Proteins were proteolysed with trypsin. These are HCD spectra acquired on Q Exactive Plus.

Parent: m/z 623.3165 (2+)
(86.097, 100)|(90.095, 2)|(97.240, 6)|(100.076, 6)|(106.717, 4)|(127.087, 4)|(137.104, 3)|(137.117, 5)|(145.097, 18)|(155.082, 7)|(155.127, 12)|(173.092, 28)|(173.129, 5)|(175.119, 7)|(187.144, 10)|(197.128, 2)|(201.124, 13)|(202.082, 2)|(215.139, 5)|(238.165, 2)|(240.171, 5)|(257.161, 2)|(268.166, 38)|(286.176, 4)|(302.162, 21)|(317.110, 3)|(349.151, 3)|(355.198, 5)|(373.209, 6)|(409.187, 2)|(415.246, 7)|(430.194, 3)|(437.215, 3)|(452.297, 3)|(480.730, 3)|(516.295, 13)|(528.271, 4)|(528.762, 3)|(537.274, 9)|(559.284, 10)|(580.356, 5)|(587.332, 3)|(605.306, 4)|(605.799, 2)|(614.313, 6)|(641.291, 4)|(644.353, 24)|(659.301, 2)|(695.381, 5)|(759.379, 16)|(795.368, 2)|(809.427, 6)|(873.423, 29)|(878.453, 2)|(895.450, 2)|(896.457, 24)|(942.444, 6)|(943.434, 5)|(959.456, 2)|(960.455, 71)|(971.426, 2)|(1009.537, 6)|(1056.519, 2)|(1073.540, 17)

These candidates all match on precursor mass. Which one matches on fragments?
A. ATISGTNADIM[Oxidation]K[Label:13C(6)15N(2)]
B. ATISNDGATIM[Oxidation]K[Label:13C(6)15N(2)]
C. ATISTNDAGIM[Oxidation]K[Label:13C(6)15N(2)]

Option B.

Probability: 99%
Fragment ions:
86.10: imm(L/I)
137.12: y1-18
145.10: a2
155.08: b2-18
155.13: y1
173.09: b2
173.13: IS-28 internal
187.14: TI-28 internal
197.13: TI-18 internal
201.12: IS internal
202.08: SN internal
215.14: TI internal
238.17: y2-64
268.17: b3-18
286.18: b3
302.16: y2
317.11: SND internal
355.20: b4-18
373.21: b4
415.25: y3
430.19: ISND internal
437.22: y8^2+
452.30: y4-64
480.73: y9^2+
516.30: y4
528.27: y10-18^2+
528.76: y10-17^2+
537.27: y10^2+
580.36: y6-64
587.33: y5
614.31: parent-18^2+
641.29: b7-18
644.35: y6
659.30: b7
695.38: y7-64
759.38: y7
809.43: y8-64
873.42: y8
896.46: y9-64
942.44: y9-18
943.43: y9-17
960.46: y9
1009.54: y10-64
1056.52: y10-17
1073.54: y10